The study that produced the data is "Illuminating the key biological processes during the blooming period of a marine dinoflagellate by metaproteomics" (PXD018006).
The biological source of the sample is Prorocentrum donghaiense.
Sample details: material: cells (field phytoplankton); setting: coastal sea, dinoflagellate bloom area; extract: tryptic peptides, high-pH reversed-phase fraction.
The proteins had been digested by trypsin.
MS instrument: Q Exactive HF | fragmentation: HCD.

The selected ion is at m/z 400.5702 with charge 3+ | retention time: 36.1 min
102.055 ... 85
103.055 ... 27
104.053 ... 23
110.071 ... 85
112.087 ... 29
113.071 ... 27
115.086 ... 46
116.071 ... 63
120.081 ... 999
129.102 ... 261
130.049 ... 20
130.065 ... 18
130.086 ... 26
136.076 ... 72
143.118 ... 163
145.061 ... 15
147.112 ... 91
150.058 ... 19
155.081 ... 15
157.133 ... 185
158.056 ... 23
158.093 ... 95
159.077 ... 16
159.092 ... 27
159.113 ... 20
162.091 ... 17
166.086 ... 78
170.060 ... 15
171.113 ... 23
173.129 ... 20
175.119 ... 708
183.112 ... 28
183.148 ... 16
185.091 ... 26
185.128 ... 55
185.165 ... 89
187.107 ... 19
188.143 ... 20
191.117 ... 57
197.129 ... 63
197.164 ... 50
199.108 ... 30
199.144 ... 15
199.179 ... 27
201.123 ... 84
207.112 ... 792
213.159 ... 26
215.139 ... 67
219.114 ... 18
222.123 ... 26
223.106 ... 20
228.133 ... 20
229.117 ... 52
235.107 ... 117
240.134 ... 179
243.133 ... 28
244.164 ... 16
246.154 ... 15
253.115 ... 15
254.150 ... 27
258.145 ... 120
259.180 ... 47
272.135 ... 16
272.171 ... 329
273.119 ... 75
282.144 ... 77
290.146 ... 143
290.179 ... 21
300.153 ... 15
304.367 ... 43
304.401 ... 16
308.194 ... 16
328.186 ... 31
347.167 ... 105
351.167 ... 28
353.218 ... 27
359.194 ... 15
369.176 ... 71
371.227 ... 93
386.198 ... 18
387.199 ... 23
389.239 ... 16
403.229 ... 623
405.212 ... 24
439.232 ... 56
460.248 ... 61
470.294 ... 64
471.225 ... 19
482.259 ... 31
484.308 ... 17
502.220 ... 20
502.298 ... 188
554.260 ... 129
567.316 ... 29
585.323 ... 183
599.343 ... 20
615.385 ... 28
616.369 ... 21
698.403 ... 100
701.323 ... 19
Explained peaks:
y(1): 175.119
y(2): 290.146
y(3): 403.229
y(4): 502.298
y(5): 615.385
y(5)(2+): 308.194
b(2): 258.145
b(3): 371.227
b(4): 470.294
b(5): 585.323
b(6): 698.403
y(1)-17: 158.093
y(2)-18: 272.135
y(2)-17: 273.119
y(3)-17: 386.198
b(2)-18: 240.134
b(3)-18: 353.218
b(5)-18: 567.316
int IVD: 328.186
imm E: 102.055
imm R-17: 112.087
Top hit: KEIVDLVLDR, almost certain
Modified residues: none
Formula: C53H94N14O17
Monoisotopic mass: 1198.6921 Da
Precursor mass error: -2.8 ppm
Residues the ladder does not order: K1-E2